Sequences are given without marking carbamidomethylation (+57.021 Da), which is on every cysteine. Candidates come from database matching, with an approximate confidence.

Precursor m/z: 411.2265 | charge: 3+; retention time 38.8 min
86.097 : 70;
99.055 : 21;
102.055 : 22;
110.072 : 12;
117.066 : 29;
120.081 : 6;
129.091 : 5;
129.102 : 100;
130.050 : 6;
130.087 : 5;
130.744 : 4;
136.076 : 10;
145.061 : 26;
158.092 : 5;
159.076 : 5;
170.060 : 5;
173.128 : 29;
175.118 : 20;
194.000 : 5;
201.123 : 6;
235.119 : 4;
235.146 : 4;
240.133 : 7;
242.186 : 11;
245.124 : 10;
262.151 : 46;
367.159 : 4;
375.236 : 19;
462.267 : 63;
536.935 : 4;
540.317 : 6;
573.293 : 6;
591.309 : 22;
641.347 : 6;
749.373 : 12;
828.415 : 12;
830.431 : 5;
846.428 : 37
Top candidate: GSLKPGTESISR
Posterior probability: 0.99
Competing matches: none
Mods: none; Formula: C51H90N16O19; Precursor mass error: +0.7 ppm; Share of listed intensity explained: 69%; Backbone bonds with an ion: 9 of 11; Species: Homo sapiens; Observed mass: 1230.658 Da
Ions assigned:
86.097 : 70 <imm. L/I>;
99.055 : 21 <unknown>;
102.055 : 22 <imm. E>;
110.072 : 12 <unknown>;
117.066 : 29 <a2>;
120.081 : 6 <unknown>;
129.091 : 5 <unknown>;
129.102 : 100 <unknown>;
130.050 : 6 <unknown>;
130.087 : 5 <unknown>;
130.744 : 4 <unknown>;
136.076 : 10 <unknown>;
145.061 : 26 <b2>;
158.092 : 5 <y1-NH3>;
159.076 : 5 <internal GT>;
170.060 : 5 <unknown>;
173.128 : 29 <internal SL-CO>;
175.118 : 20 <y1>;
194.000 : 5 <unknown>;
201.123 : 6 <internal SL>;
235.119 : 4 <unknown>;
235.146 : 4 <unknown>;
240.133 : 7 <b3-H2O>;
242.186 : 11 <internal LK>;
245.124 : 10 <y2-NH3>;
262.151 : 46 <y2>;
367.159 : 4 <unknown>;
375.236 : 19 <y3>;
462.267 : 63 <y4>;
536.935 : 4 <unknown>;
540.317 : 6 <b6>;
573.293 : 6 <y5-H2O>;
591.309 : 22 <y5>;
641.347 : 6 <unknown>;
749.373 : 12 <y7>;
828.415 : 12 <y8-H2O>;
830.431 : 5 <unknown>;
846.428 : 37 <y8>

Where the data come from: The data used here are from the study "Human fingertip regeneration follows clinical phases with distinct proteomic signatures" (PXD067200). This one is from Homo sapiens. Sample conditions: material: wound fluid; clinical group: fingertip amputation wound; treatment: silicone finger cap. Proteolytic enzyme: trypsin. The mass spectrometer used for acquisition was Q Exactive HF.